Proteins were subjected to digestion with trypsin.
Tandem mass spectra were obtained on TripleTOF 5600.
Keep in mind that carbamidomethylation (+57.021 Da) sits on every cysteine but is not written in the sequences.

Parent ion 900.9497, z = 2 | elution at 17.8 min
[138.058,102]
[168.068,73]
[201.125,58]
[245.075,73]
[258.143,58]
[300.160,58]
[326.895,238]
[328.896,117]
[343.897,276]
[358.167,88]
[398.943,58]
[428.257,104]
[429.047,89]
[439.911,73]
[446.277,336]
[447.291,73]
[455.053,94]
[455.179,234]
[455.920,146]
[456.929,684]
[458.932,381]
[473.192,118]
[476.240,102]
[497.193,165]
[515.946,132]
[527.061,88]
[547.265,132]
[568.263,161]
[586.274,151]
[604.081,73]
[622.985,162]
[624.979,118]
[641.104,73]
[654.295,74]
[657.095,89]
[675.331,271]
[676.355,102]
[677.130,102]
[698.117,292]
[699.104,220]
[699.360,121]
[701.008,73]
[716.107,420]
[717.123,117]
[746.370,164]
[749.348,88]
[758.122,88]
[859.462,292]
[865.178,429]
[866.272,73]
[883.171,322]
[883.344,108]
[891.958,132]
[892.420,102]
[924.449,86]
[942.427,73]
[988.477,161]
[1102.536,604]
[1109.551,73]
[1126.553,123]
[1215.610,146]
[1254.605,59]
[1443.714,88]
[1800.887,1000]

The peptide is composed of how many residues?
17 amino acid residues.

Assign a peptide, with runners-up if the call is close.
1. EVEDLINELAGAAEAEK, probability 0.99

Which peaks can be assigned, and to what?
- a2, 201.125
- y2-H2O, 258.143
- b3, 358.167
- b4-H2O, 455.179
- b4, 473.192
- y4, 476.240
- y5, 547.265
- b5-H2O, 568.263
- b5, 586.274
- y7, 675.331
- b6, 699.360
- y8, 746.370
- y9, 859.462
- parent-H2O 2+, 891.958
- parent-NH3 2+, 892.420
- b8-H2O, 924.449
- b8, 942.427
- y10, 988.477
- y11, 1102.536
- b10-NH3, 1109.551
- b10, 1126.553
- y12, 1215.610
- b12, 1254.605
- y14, 1443.714
- parent, 1800.887

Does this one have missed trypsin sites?
Count: 0.

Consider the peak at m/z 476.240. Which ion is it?
Peak at m/z 476.240, assigned y4: the last 4 residues (EAEK), charge 1+.